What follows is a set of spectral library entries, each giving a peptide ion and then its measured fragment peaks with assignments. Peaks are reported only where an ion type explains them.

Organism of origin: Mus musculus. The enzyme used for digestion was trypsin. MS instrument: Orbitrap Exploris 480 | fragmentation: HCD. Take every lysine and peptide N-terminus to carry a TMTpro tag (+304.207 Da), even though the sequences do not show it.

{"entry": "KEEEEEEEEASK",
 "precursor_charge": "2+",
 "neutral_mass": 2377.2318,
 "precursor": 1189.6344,
 "data": [[305.216, 55.0, "intact tag"], [451.323, 100.0, "y1"], [538.356, 92.1, "y2"], [609.393, 78.8, "y3"], [737.521, 90.0, "b1"], [738.437, 53.0, "y4"], [866.569, 56.3, "b2"], [867.480, 58.3, "y5"], [967.614, 19.6, "a3"], [995.612, 48.3, "b3"], [996.522, 60.5, "y6"], [1124.653, 48.1, "b4"], [1125.569, 44.6, "y7"], [1180.628, 68.4, "parent-18(2+)"], [1225.701, 22.1, "a5"], [1253.698, 49.5, "b5"], [1254.611, 29.9, "y8"], [1382.737, 66.7, "b6"], [1511.788, 37.1, "b7"], [1640.828, 67.0, "b8"], [1769.869, 70.9, "b9"], [1840.915, 39.1, "b10"]]}
Confidence: very strong